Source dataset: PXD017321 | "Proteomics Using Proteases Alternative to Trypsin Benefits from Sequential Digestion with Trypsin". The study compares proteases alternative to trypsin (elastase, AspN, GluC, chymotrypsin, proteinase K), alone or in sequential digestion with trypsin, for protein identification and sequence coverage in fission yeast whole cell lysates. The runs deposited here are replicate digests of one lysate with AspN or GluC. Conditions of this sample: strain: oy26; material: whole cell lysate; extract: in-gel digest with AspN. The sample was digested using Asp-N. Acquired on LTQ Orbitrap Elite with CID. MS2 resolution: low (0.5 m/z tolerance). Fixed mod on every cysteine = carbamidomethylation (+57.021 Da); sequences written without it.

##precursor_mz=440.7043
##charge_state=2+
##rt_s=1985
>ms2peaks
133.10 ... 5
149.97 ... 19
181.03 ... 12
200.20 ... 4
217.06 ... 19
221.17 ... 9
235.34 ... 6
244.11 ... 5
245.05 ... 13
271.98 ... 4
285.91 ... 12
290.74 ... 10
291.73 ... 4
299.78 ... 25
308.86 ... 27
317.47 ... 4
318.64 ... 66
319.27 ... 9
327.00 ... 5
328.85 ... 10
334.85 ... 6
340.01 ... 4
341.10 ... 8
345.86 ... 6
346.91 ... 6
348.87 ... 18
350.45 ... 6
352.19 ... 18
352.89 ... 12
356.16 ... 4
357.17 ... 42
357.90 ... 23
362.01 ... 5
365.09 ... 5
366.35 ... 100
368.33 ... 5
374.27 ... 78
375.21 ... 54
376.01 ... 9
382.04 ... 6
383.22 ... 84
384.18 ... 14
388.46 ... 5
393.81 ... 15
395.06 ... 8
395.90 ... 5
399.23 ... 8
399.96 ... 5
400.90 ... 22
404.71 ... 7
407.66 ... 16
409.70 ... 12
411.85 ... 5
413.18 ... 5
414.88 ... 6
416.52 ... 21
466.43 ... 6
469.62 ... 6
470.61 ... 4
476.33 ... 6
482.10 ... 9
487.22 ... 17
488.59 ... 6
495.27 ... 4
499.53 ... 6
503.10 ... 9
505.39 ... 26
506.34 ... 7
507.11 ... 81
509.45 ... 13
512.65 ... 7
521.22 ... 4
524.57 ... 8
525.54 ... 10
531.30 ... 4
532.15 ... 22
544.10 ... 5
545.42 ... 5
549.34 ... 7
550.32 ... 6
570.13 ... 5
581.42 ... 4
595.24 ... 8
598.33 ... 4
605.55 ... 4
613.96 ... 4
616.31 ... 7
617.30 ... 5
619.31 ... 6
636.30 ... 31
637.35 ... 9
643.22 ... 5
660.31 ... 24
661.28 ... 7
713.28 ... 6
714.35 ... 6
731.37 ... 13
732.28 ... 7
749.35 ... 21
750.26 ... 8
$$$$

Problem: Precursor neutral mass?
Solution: That works out to 879.394 Da: (m/z − 1.00728) × 2.

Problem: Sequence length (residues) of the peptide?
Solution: Number of residues: 7.

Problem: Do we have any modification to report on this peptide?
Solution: No reportable modification.

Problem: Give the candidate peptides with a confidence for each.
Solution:
- DEMRKAM [99%]

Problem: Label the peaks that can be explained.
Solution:
149.97: y1+ +M
221.17: y2+ +A
505.39: y4+ +RK
636.30: y5+ +M
318.64: y5++
383.22: y6++ +E
245.05: b2+ +DE
532.15: b4+ +MR
660.31: b5+ +K
731.37: b6+ +A
366.35: b6++
643.22: b5-NH3+
713.28: b6-H2O+
217.06: a2+
506.34: y4+ isotope
637.35: y5+ isotope
661.28: b5+ isotope
732.28: b6+ isotope

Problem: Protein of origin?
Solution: Hsp70 nucleotide exchange factor fes1 (fes1, O43030), residues 42 to 48.

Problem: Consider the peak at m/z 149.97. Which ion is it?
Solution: m/z: 149.97 | Ion: y1+ | Description: the last residue (M), charge 1+

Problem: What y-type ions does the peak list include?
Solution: y1, y2, y4, y5 and y6.